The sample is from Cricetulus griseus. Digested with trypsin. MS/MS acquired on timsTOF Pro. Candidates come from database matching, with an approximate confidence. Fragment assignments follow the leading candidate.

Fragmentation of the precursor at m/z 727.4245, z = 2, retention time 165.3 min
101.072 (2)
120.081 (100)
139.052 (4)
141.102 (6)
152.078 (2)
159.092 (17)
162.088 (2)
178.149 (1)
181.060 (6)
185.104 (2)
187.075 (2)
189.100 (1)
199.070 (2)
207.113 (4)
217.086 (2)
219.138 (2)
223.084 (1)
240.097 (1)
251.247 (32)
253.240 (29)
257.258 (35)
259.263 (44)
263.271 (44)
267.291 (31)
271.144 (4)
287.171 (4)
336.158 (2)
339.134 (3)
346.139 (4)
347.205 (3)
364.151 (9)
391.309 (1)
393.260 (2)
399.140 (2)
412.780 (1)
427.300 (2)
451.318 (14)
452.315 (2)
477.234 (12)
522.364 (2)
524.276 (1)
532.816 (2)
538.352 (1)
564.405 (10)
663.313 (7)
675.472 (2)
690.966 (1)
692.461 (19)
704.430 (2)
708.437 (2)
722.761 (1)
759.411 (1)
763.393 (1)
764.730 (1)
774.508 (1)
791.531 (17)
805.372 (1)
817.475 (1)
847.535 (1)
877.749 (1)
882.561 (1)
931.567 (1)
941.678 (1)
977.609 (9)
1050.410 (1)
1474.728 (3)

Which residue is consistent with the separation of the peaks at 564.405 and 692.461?
The separation is 128.056, consistent with glutamine (Q) at residue mass 128.059.

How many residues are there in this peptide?
9 residues.

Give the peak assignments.
y1 +K(tmtpro) at 451.318, y2 +L at 564.405, y3 +Q at 692.461, y4 +V at 791.531, y5 +W at 977.609, b3 +(ac)-SSF at 364.151, b4 +I at 477.234, b5 +W at 663.313, y4-NH3 at 774.508, b2-H2O at 199.070, b3-H2O at 346.139, a3 at 336.158, immonium Q at 101.072, immonium F at 120.081, immonium W at 159.092

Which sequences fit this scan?
- (ac)-SSFIWVQLK(tmtpro) (prob. 0.99)